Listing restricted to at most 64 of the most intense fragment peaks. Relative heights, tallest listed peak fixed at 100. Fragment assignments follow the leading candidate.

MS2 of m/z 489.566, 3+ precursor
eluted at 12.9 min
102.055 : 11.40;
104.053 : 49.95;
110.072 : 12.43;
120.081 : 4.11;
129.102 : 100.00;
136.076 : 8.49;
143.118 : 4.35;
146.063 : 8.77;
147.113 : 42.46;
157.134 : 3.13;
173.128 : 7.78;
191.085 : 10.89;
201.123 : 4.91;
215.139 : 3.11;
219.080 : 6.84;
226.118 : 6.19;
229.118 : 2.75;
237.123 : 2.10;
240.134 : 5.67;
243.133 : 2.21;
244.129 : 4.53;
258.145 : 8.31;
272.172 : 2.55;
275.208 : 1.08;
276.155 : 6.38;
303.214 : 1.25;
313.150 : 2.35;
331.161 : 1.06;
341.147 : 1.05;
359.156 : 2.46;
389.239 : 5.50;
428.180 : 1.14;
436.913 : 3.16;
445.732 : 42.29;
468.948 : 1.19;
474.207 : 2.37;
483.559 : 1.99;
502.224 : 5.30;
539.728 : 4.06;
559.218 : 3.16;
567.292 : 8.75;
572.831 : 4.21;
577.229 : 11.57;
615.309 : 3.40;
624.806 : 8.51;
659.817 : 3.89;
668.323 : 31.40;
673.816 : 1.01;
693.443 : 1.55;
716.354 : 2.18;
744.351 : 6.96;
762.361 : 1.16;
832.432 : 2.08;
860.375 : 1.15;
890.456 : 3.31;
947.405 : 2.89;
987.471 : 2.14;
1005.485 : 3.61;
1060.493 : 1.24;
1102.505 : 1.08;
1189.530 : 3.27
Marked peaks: 102.055 = E immonium; 104.053 = M immonium; 129.102 = y1-H2O; 147.113 = y1; 191.085 = a2; 201.123 = int(DI-CO); 215.139 = int(IQ(deam)-CO); 219.080 = b2; 229.118 = int(DI); 243.133 = int(IQ(deam)); 244.129 = int(DK); 258.145 = y2-H2O; 276.155 = y2; 313.150 = int(SDK-H2O); 331.161 = int(SDK); 359.156 = int(DKD); 389.239 = y3; 445.732 = y7²⁺; 483.559 = prec-H2O³⁺; 502.224 = int(DTRE); 539.728 = b9²⁺; 559.218 = b5-H2O; 567.292 = y9²⁺; 577.229 = b5; 624.806 = y10²⁺; 668.323 = y11²⁺; 890.456 = y7; 987.471 = y8-H2O; 1005.485 = y8
ID: MSDKDTREDIQ(deam)K, probability 99%
Modified residues: deamidation on Q11
Chemical formula: C58H99N17O25S
Calculated monoisotopic mass: 1465.6719 Da
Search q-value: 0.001

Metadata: Proteins were cut into peptides with trypsin. Measured on Q Exactive HF.